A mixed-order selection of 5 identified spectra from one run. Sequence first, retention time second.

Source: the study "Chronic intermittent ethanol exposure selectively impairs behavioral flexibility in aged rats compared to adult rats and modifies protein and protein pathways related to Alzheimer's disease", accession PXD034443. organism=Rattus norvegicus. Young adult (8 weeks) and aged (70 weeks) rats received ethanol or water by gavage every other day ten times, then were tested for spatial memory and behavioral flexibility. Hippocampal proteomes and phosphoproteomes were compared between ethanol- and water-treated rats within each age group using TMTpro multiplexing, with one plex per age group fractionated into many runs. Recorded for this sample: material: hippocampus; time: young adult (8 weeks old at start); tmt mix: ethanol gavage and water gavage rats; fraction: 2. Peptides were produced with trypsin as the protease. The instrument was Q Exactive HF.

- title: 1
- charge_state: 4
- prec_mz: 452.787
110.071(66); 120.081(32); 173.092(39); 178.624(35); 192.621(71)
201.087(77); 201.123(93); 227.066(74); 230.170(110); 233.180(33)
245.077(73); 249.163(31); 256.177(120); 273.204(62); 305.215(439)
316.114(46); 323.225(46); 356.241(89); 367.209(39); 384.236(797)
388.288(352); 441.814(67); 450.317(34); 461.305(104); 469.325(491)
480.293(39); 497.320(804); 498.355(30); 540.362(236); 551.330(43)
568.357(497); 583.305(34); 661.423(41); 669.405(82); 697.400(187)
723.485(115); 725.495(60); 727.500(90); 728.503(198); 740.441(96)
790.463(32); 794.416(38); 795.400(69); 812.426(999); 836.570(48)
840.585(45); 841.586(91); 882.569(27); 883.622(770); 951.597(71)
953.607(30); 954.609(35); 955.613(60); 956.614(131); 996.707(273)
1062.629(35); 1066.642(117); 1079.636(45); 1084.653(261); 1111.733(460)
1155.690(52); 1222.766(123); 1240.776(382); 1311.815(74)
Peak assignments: 883.622 = y2 | 996.707 = y3 | 1111.733 = y4 | 1240.776 = y5 | 1311.815 = y6 | 256.177 = b2 | 384.236 = b3 | 192.621 = b3++ | 497.320 = b4 | 249.163 = b4++ | 568.357 = b5 | 697.400 = b6 | 812.426 = b7 | 1222.766 = y5-H2O | 120.081 = b2-NH3++ | 367.209 = b3-NH3 | 480.293 = b4-NH3 | 551.330 = b5-NH3 | 794.416 = b7-H2O | 795.400 = b7-NH3 | 356.241 = a3 | 469.325 = a4 | 540.362 = a5 | 669.405 = a6 | 173.092 = int. AE-CO | 201.087 = int. AE | 227.066 = int. ED-H2O | 245.077 = int. ED | 316.114 = int. AED | 661.423 = int. DLK(+304.21) | 790.463 = int. EDLK(+304.21) | 305.215 = cleaved tag
Assignment: RVQLAEDLK(+304.21)K(+304.21)
Assignment confidence: almost certain
tR = 44.4 min

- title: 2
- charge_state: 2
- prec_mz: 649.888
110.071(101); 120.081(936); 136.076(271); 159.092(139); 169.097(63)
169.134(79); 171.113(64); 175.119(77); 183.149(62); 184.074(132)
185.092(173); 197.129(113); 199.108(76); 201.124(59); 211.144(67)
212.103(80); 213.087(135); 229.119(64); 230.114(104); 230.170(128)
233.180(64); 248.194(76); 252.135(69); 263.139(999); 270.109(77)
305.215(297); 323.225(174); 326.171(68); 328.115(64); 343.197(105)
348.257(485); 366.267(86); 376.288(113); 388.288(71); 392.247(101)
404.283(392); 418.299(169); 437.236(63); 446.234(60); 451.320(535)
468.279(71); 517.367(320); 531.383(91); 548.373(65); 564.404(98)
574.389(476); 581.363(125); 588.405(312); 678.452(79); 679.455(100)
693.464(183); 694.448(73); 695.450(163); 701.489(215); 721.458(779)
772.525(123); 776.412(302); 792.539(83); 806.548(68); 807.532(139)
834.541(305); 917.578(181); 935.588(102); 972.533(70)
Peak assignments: 263.139 = y2 | 404.283 = b1 | 517.367 = b2 | 574.389 = b3 | 721.458 = b4 | 834.541 = b5 | 935.588 = b6 | 917.578 = b6-H2O | 376.288 = a1 | 693.464 = a4 | 806.548 = a5 | 120.081 = imm. F | 305.215 = cleaved tag
Assignment: (+304.21)-VLGFLTTPF
Assignment confidence: almost certain
tR = 108.8 min

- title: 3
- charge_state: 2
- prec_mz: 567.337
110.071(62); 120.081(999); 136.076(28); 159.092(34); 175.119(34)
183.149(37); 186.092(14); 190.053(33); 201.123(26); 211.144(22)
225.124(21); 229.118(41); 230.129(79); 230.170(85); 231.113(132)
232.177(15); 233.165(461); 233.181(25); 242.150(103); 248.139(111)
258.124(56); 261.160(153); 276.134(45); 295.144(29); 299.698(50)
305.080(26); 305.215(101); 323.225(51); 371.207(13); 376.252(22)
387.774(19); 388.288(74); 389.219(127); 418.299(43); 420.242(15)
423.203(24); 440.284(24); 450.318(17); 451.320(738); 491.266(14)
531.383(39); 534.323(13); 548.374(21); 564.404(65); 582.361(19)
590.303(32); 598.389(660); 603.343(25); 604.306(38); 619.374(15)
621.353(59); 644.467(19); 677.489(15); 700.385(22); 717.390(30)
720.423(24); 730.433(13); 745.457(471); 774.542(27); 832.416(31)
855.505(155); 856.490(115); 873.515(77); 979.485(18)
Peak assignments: 451.320 = y1 | 598.389 = y2 | 745.457 = y3 | 242.150 = b3 | 389.219 = b4 | 371.207 = b4-H2O | 295.144 = int. FF | 120.081 = imm. F | 305.215 = cleaved tag
Assignment: GIAFFFK(+304.21)
Assignment confidence: highly likely
tR = 86.3 min

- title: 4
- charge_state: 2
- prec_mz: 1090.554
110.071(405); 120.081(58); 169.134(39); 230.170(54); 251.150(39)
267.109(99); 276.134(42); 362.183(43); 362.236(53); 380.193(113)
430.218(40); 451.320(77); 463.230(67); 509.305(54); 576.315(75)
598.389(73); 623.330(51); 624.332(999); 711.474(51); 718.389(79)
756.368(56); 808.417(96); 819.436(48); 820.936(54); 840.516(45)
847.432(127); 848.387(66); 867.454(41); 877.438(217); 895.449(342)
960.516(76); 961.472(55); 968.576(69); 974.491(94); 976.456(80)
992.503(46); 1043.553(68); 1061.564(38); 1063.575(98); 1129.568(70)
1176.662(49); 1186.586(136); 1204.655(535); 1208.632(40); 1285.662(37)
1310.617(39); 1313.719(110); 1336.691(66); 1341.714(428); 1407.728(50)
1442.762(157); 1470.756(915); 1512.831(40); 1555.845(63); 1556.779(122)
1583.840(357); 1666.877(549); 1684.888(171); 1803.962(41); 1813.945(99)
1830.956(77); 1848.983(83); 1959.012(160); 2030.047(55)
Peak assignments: 976.456 = y8 | 1285.662 = y11 | 1556.779 = y14 | 362.236 = b1 | 509.305 = b2 | 624.332 = b3 | 808.417 = b5 | 895.449 = b6 | 992.503 = b7 | 1204.655 = b9 | 1341.714 = b10 | 1470.756 = b11 | 1583.840 = b12 | 1684.888 = b13 | 877.438 = b6-H2O | 974.491 = b7-H2O | 1666.877 = b13-H2O | 1813.945 = b14-H2O | 867.454 = a6 | 1176.662 = a9 | 1313.719 = a10 | 1442.762 = a11 | 1555.845 = a12 | 251.150 = int. LH | 267.109 = int. HE | 276.134 = int. FQ | 362.183 = int. LHE-H2O | 380.193 = int. LHE | 576.315 = int. PVLHE | 110.071 = imm. H | 120.081 = imm. F
Assignment: (+304.21)-GFDPSSPVLHELTFQAM
Assignment confidence: almost certain
tR = 102.8 min

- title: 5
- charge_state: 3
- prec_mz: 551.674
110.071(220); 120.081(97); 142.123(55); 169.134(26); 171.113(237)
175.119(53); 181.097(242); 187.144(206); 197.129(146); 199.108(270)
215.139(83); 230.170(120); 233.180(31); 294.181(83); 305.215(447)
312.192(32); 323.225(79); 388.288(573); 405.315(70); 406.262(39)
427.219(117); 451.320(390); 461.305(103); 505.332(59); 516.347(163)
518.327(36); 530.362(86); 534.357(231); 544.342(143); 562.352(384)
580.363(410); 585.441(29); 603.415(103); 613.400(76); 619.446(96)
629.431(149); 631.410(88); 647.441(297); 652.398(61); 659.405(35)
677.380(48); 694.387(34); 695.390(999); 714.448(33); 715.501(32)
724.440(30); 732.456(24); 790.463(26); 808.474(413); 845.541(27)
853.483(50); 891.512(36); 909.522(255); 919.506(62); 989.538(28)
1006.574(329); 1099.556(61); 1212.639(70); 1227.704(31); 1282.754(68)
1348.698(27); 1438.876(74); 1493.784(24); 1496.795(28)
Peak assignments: 451.320 = y1 | 580.363 = y2 | 695.390 = y3 | 808.474 = y4 | 909.522 = y5 | 1006.574 = y6 | 1438.876 = y7 | 215.139 = b2 | 647.441 = b3 | 845.541 = b5 | 562.352 = y2-H2O | 677.380 = y3-H2O | 790.463 = y4-H2O | 891.512 = y5-H2O | 197.129 = b2-H2O | 629.431 = b3-H2O | 187.144 = a2 | 619.446 = a3 | 171.113 = int. PT-CO | 181.097 = int. PT-H2O | 199.108 = int. PT | 294.181 = int. PTI-H2O | 312.192 = int. PTI | 427.219 = int. PTID | 516.347 = int. TK(+304.21)-H2O | 530.362 = int. K(+304.21)P | 534.357 = int. TK(+304.21) | 613.400 = int. TK(+304.21)P-H2O | 631.410 = int. TK(+304.21)P | 732.456 = int. TK(+304.21)PT | 305.215 = cleaved tag
Assignment: ITK(+304.21)PTIDEK(+304.21)
Assignment confidence: almost certain
tR = 48.3 min